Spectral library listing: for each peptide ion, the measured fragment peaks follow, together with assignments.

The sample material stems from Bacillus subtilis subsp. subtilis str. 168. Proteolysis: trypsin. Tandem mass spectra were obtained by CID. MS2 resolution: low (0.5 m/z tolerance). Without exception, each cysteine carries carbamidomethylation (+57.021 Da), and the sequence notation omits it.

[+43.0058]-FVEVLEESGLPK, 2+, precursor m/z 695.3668
```
226.12=0.026 y2-H2O
227.24=0.011
244.18=0.288 y2
290.16=0.033 b2
357.37=0.148 y3
414.35=0.110 y4
419.26=0.050 b3
427.85=0.011
501.40=0.109 y5
518.35=0.136 b4
534.29=0.016
600.25=0.029 y11(2+)
609.30=0.011
610.41=0.022
612.43=0.012
630.47=0.123 y6
631.52=0.145 b5
646.37=0.011
652.51=0.044
661.12=0.011
665.05=0.016
673.87=0.044
674.74=0.014
677.53=0.044
678.40=0.056
680.82=0.013
683.47=0.027
686.24=0.047
731.70=0.017
739.63=0.013
741.59=0.022 y7-H2O
759.46=0.240 y7
760.45=0.045
767.79=0.030
783.29=0.011
783.97=0.013
786.56=0.012
798.67=0.012
839.19=0.012
852.59=0.011
854.52=0.017
862.41=0.012
868.58=0.014
871.09=0.012
872.61=0.110 y8
884.63=0.011
886.61=0.011
889.40=0.057 b7
897.15=0.011
948.04=0.017
948.86=0.013
956.67=0.012
971.73=0.033 y9
976.47=0.160 b8
1014.95=0.049
1015.65=0.150 b9-H2O
1033.47=0.061 b9
1100.67=0.032 y10
1128.65=0.034 b10-H2O
1145.36=0.067
1146.59=1.000 b10
1147.48=0.013 b10 iso1
1199.86=0.016
1243.78=0.015
```
Reliability: 90%

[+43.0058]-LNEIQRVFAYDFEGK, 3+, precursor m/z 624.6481
```
271.14=0.070 b2
357.30=0.074
377.87=0.069
379.97=0.053
398.38=0.089
399.33=0.897 b6(2+)
400.19=0.258
415.47=0.140 y7(2+)
434.86=0.287
448.70=0.423 b7(2+)
449.37=0.104
480.17=0.103
488.83=0.233 y8(2+)
496.42=0.060
508.51=0.072
513.27=0.217 b4
522.23=0.600 b8(2+)
522.84=0.137
549.22=0.065
557.98=0.531 b9(2+)
588.42=0.096
594.64=0.067
595.40=0.356 y5
596.40=0.074 y5 iso1
602.49=0.060
604.37=0.119
607.22=0.113
610.58=0.954
612.97=0.079
614.14=0.063
616.47=0.374 y10(2+)
639.51=0.080 b10(2+)
641.42=0.092 b5
680.57=0.551 y11(2+)
696.98=0.053 b11(2+)
713.53=0.054
717.55=0.112
736.88=0.431 y12(2+)
737.61=0.156
758.37=0.911 y6
759.34=0.166 y6 iso1
764.51=0.086
770.34=0.052 b12(2+)
784.06=0.273
785.10=0.059
797.56=0.364 b6
798.76=0.061 b6 iso1
801.59=0.375 y13(2+)
825.12=0.096
829.38=1.000 y7
830.45=0.290 y7 iso1
833.31=0.163
834.05=0.106
834.92=0.073
842.33=0.083
858.59=0.707 y14(2+)
890.34=0.074
896.58=0.758 b7
897.52=0.138 b7 iso1
976.47=0.587 y8
977.52=0.211 y8 iso1
1043.67=0.075 b8
1075.59=0.061 y9
1114.80=0.165
```
Reliability: 90%